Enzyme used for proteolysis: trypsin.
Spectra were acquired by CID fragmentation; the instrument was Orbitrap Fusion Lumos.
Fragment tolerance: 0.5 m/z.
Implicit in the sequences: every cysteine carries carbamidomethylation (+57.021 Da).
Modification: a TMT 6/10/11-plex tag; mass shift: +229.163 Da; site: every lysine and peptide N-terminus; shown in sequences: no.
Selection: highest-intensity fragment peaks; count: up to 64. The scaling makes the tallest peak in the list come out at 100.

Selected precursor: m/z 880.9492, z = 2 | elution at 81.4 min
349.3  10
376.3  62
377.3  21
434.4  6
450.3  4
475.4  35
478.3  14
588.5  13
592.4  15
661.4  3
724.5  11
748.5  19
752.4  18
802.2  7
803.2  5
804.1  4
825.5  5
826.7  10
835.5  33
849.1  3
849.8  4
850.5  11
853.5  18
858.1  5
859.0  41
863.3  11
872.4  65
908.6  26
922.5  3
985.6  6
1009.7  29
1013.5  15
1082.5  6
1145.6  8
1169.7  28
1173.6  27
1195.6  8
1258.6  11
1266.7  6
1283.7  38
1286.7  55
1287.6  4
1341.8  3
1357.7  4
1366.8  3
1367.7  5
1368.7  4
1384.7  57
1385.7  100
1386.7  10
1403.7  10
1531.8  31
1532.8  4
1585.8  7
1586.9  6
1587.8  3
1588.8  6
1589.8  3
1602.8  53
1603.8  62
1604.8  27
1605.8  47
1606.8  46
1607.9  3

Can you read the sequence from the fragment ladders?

The uncharged mass of the precursor at m/z 880.9492 (2+) is 1759.884 Da.

y series, read from the C-terminus, starting from water plus a proton (19.018):
y1 376.3: +357.3 = K(+229.16)
y2 475.4: +99.1 = V
y3 588.5: +113.1 = L/I
y4 748.5: +160.0 = C(+57.02)
y5 908.6: +160.1 = C(+57.02)
y6 1009.7: +101.1 = T
y7 1169.7: +160.0 = C(+57.02)
y8 1283.7: +114.0 = N
y9 1384.7: +101.0 = T
Interval from the last y ion to the full peptide (MH+): 376.2 = F with the terminal +229.16

Reading the b ions from the N-terminus, with a proton (1.007) as the start:
b1 377.3: +376.3 = F with the terminal +229.16
b2 478.3: +101.0 = T
b3 592.4: +114.1 = N
b4 752.4: +160.0 = C(+57.02)
b5 853.5: +101.1 = T
b6 1013.5: +160.0 = C(+57.02)
b7 1173.6: +160.1 = C(+57.02)
b8 1286.7: +113.1 = L/I
b9 1385.7: +99.0 = V
Interval from the last b ion to the full peptide (MH+ less H2O): 357.2 = K(+229.16)

The peptide assignment is FTNCTCCIVK, for which the calculated mass is 1759.883 Da. Note that the steps do not separate L from I.

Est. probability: 99%
Peaks accounted for: 1385.7 (b9) | 872.4 (prec-H2O++) | 376.3 (y1) | 1384.7 (y9) | 1286.7 (b8) | 1283.7 (y8) | 475.4 (y2) | 835.5 (b5-H2O) | 1009.7 (y6) | 1169.7 (y7) | 1173.6 (b7) | 908.6 (y5) | 377.3 (b1) | 748.5 (y4) | 752.4 (b4) | 853.5 (b5) | 592.4 (b3) | 1013.5 (b6) | 478.3 (b2) | 588.5 (y3) | 724.5 (a4) | 1258.6 (a8) | 349.3 (a1) | 1386.7 (b9 isotope) | 1145.6 (a7) | 985.6 (a6) | 1266.7 (y8-NH3) | 825.5 (a5) | 1357.7 (a9) | 1287.6 (b8 isotope) | 450.3 (a2) | 1366.8 (y9-H2O)